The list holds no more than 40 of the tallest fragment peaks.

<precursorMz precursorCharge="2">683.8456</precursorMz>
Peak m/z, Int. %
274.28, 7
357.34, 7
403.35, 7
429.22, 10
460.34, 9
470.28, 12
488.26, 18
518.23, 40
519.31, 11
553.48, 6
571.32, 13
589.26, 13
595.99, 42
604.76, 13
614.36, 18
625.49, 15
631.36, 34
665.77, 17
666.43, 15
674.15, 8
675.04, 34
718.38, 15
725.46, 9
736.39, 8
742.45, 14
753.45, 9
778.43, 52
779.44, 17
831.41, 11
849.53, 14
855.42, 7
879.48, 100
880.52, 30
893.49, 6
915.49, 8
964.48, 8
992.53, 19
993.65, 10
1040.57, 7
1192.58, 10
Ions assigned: 274.28 -> y2 +VR, 403.35 -> y3 +E, 518.23 -> y4 +D, 631.36 -> y5 +L, 778.43 -> y6 +F, 879.48 -> y7 +T, 992.53 -> y8 +I, 604.76 -> y10(2+) +SE, 488.26 -> b5, 589.26 -> b6 +T, 736.39 -> b7 +F, 849.53 -> b8 +L, 964.48 -> b9 +D, 1192.58 -> b11 +EV, 614.36 -> y5-NH3, 595.99 -> y10-H2O(2+), 357.34 -> b4-H2O, 470.28 -> b5-H2O, 571.32 -> b6-H2O, 718.38 -> b7-H2O, 831.41 -> b8-H2O, 460.34 -> a5, 675.04 -> prec-H2O(2+), 519.31 -> y4 isotope, 779.44 -> y6 isotope, 880.52 -> y7 isotope, 993.65 -> y8 isotope
Possible sequences:
1) ASSEITFLDEVR (prob. 99%)
Modified residues: none | Theoretical neutral mass: 1365.6776 Da | Explained intensity: 81% | Bond coverage: 9 of 11 | Residues the ladder does not order: A1-S2, S3-E4

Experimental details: Organisms in this study: Bathymodiolus thermophilus and Bathymodiolus azoricus. Recorded for this sample: material: gill tissue. The protein sample was treated with trypsin for digestion. Fragment m/z values are accurate only to about 0.5.